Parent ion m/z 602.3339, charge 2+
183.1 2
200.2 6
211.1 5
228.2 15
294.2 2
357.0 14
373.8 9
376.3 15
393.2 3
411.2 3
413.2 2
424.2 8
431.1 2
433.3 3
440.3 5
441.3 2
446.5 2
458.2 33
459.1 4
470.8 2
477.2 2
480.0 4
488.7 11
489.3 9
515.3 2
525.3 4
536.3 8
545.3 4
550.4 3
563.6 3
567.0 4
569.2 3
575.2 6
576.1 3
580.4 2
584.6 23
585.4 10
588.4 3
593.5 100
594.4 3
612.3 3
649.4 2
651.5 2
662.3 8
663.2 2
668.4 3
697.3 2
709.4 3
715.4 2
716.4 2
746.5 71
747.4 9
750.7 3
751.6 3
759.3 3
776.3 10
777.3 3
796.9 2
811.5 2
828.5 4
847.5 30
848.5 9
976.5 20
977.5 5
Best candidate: NLETPLC[+57.0215]K[+229.1629]
Confidence in the match: very high
Mods: carbamidomethylation on C7 and a TMT 6/10/11-plex tag on K8 | Calculated mass: 1202.6532 Da | Mass error: +0.0 ppm | Order taken from the database: none
What each peak is:
183.1 2 ?
200.2 6 a2
211.1 5 b2-NH3
228.2 15 b2
294.2 2 ?
357.0 14 b3
373.8 9 y4++
376.3 15 y1
393.2 3 ?
411.2 3 ?
413.2 2 ?
424.2 8 y5++
431.1 2 ?
433.3 3 ?
440.3 5 b4-H2O
441.3 2 ?
446.5 2 ?
458.2 33 b4
459.1 4 b4 iso1
470.8 2 ?
477.2 2 ?
480.0 4 ?
488.7 11 y6++
489.3 9 ?
515.3 2 ?
525.3 4 ?
536.3 8 y2
545.3 4 y7++
550.4 3 ?
563.6 3 ?
567.0 4 ?
569.2 3 ?
575.2 6 ?
576.1 3 ?
580.4 2 ?
584.6 23 ?
585.4 10 ?
588.4 3 ?
593.5 100 precursor-H2O++
594.4 3 ?
612.3 3 ?
649.4 2 y3
651.5 2 ?
662.3 8 ?
663.2 2 ?
668.4 3 b6
697.3 2 ?
709.4 3 ?
715.4 2 ?
716.4 2 ?
746.5 71 y4
747.4 9 y4 iso1
750.7 3 ?
751.6 3 ?
759.3 3 ?
776.3 10 ?
777.3 3 ?
796.9 2 ?
811.5 2 ?
828.5 4 b7
847.5 30 y5
848.5 9 y5 iso1
976.5 20 y6
977.5 5 y6 iso1

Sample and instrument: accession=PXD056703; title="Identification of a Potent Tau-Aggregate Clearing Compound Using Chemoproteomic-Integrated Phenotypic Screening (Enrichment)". Sample origin: Homo sapiens. Sample details: strain: SH-SY5Y; material: cell lysate; extract: streptavidin enrichment of probe-labelled proteins. The peptides result from digestion with trypsin. Fragmentation: CID; instrument: Orbitrap Fusion Lumos. MS2 resolution: low (0.5 m/z tolerance).